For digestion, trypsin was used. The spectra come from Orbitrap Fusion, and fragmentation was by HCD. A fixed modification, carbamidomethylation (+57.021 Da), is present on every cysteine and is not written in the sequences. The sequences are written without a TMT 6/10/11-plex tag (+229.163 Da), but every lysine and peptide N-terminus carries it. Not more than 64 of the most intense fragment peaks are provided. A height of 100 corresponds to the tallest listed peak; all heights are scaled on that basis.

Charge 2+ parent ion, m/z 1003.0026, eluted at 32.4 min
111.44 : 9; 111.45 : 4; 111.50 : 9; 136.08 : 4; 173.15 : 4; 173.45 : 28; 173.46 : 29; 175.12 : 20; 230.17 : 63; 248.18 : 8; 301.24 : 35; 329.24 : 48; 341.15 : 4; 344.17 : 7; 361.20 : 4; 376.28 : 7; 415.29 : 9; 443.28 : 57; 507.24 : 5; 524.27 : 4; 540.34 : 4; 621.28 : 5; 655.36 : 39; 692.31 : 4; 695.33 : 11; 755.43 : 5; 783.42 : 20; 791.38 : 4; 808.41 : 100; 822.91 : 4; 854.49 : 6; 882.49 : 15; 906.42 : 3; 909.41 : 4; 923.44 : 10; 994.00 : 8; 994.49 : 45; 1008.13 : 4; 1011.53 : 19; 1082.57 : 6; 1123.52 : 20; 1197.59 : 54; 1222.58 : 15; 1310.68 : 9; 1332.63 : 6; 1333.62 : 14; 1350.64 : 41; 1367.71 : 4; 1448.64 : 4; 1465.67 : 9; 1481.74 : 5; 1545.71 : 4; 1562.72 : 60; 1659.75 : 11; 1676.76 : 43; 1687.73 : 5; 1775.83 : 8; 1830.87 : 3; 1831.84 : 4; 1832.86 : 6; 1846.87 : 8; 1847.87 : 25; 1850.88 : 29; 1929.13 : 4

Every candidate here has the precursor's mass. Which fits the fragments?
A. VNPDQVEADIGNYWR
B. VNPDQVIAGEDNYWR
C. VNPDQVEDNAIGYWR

Option A, VNPDQVEADIGNYWR. Looking at matched b and y ions, we get 25 for A, 18 for B and 19 for C.

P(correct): 99%
Peaks accounted for: 136.08 is immonium Y, 175.12 is y1, 230.17 is intact tag, 301.24 is a1, 329.24 is b1, 341.15 is internal PDQ, 344.17 is y2-NH3, 361.20 is y2, 415.29 is a2, 443.28 is b2, 507.24 is y3-NH3, 524.27 is y3, 540.34 is b3, 621.28 is y4-NH3, 655.36 is b4, 695.33 is y5, 755.43 is a5, 783.42 is b5, 791.38 is y6-NH3, 808.41 is y6, 854.49 is a6, 882.49 is b6, 906.42 is y7-NH3, 923.44 is y7, 994.00 is parent-H2O^2, 1011.53 is b7, 1082.57 is b8, 1123.52 is y9, 1197.59 is b9, 1222.58 is y10, 1310.68 is b10, 1332.63 is y11-H2O, 1333.62 is y11-NH3, 1350.64 is y11, 1367.71 is b11, 1448.64 is y12-NH3, 1465.67 is y12, 1481.74 is b12, 1545.71 is y13-NH3, 1562.72 is y13, 1659.75 is y14-NH3, 1676.76 is y14, 1830.87 is b14